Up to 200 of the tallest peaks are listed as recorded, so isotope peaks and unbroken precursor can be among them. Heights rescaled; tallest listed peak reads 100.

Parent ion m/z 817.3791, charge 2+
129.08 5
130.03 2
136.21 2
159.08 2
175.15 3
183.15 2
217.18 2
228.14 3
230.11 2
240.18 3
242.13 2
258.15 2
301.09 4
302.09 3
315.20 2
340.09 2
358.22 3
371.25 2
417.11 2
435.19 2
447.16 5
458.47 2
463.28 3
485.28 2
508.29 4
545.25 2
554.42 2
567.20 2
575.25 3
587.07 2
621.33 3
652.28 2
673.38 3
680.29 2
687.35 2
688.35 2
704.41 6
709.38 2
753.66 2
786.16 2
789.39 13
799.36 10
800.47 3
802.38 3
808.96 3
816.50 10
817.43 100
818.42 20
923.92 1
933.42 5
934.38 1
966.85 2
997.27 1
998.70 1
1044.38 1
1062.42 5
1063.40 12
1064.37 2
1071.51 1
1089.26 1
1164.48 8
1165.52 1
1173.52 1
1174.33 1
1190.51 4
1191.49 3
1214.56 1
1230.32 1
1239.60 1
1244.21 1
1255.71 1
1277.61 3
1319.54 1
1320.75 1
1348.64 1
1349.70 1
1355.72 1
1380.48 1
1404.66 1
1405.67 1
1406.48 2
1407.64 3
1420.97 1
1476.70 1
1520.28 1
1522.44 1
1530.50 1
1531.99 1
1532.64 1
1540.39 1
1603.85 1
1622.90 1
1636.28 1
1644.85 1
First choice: LNSEQEMEQQLER
Confidence: very strong
Other contenders: n/a
Mods: none
Elemental formula: C65H108N20O27S
Intensity explained: 13%
Bond coverage: 10 of 12
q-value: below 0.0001
Protein: Active breakpoint cluster region-related protein (XELAEV_18014185mg, A0A974HUW3)
Location: 25-37
Organism: Xenopus laevis
Neutral mass: 1632.744 Da
Residues the ladder does not order: L1-N2, L11-E12
Annotated peaks: 175.15 is y1 | 417.11 is y3 | 545.25 is y4 | 673.38 is y5 | 802.38 is y6 | 933.42 is y7 | 1062.42 is y8 | 1190.51 is y9 | 1319.54 is y10 | 1406.48 is y11 | 228.14 is b2 | 315.20 is b3 | 1173.52 is y9-NH3 | 1071.51 is b9-H2O | 934.38 is y7 iso1 | 1174.33 is y9-NH3 iso1 | 1191.49 is y9 iso1

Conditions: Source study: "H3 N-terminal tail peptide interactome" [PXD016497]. This one is from Xenopus laevis. Experimental condition: material: egg extract; extract: biotinylated H3.3 N-terminal tail peptide pull-down, streptavidin beads. The sample was digested using trypsin. Fragmentation by HCD; spectra measured on Orbitrap Fusion. Fragment m/z values are accurate only to about 0.5.